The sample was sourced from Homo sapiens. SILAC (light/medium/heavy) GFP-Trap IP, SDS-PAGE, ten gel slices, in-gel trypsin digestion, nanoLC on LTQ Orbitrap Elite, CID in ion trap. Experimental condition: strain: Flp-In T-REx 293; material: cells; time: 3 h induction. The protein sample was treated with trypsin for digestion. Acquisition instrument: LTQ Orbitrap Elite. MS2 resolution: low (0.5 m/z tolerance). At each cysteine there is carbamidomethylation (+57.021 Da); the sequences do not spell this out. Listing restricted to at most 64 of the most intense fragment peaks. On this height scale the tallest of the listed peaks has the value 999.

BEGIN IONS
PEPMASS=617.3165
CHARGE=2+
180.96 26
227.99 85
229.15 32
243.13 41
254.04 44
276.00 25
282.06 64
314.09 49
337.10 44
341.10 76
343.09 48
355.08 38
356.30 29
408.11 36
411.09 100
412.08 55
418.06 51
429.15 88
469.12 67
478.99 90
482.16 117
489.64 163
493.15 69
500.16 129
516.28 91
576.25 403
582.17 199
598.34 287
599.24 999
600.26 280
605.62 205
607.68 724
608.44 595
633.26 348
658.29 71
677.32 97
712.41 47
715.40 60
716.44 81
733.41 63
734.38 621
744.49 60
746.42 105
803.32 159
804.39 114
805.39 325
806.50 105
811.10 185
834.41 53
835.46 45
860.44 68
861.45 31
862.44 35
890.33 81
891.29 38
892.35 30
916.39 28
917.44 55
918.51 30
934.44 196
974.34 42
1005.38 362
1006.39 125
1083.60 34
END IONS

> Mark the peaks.
337.10 y(3)+; 408.11 y(4)+; 576.25 y(6)+; 677.32 y(7)+; 734.38 y(8)+; 805.39 y(9)+; 934.44 y(10)+; 429.15 b(4)+; 500.16 b(5)+; 658.29 b(7)+; 1083.60 b(12)+; 716.44 y(8)-H2O+; 916.39 y(10)-H2O+; 917.44 y(10)-NH3+; 282.06 b(3)-H2O+; 411.09 b(4)-H2O+; 482.16 b(5)-H2O+; 806.50 y(9)+ isotope; 918.51 y(10)-NH3+ isotope

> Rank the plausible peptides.
EGLEAGTPAAGEK[Label:2H(4)]
Confidence in the match: almost certain

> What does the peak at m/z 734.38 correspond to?
m/z 734.38 is labelled y(8)+, which refers to the last 8 residues (GTPAAGEK), charge 1+.